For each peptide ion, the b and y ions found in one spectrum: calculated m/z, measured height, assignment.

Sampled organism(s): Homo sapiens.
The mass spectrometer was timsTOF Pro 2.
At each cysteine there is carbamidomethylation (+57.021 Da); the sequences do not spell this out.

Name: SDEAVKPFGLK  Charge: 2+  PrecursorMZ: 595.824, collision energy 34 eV
mz[203.066]=1605 = b2
mz[317.218]=1255 = y3
mz[332.109]=1543 = b3
mz[403.146]=3313 = b4
mz[464.287]=3540 = y4
mz[502.214]=3147 = b5
mz[561.340]=10000 = y5
mz[630.309]=1605 = b6
mz[689.434]=9443 = y6
mz[727.362]=844 = b7
mz[788.503]=1584 = y7
mz[859.540]=2676 = y8
mz[931.452]=1440 = b9
mz[988.583]=1440 = y9
mz[1044.536]=967 = b10
mz[1103.609]=1049 = y10

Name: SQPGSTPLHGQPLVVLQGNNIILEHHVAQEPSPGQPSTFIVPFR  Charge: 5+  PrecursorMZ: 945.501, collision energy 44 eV
mz[370.172]=8560 = b4
mz[419.240]=8921 = y3
mz[518.309]=7930 = y4
mz[532.300]=8110 = y9^2
mz[558.252]=8198 = b6
mz[596.330]=9189 = y10^2
mz[631.393]=8286 = y5
mz[650.836]=10000 = b13^2
mz[673.367]=8379 = y12^2
mz[700.370]=7749 = b14^2
mz[765.409]=7295 = y14^2
mz[778.461]=7749 = y6
mz[806.446]=7749 = b16^2
mz[879.509]=3333 = y7
mz[929.478]=5044 = y17^2
mz[966.541]=2433 = y8
mz[1063.594]=7388 = y9
mz[1090.528]=8198 = b11
mz[1126.113]=6309 = b22^2
mz[1180.593]=7026 = y21^2
mz[1191.652]=4775 = y10
mz[1248.674]=4956 = y11
mz[1293.677]=5225 = y23^2
mz[1300.664]=4233 = b13
mz[1345.726]=4504 = y12

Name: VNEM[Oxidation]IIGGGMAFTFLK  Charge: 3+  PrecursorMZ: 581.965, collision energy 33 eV
mz[260.197]=3877 = y2
mz[343.161]=3147 = b3
mz[407.265]=3428 = y3
mz[490.197]=3540 = b4
mz[508.313]=3877 = y4
mz[603.281]=5283 = b5
mz[655.381]=10000 = y5
mz[726.419]=6294 = y6
mz[830.408]=506 = b8
mz[887.429]=1236 = b9
mz[914.480]=2472 = y8
mz[971.502]=3372 = y9
mz[1018.470]=2642 = b10
mz[1028.523]=2979 = y10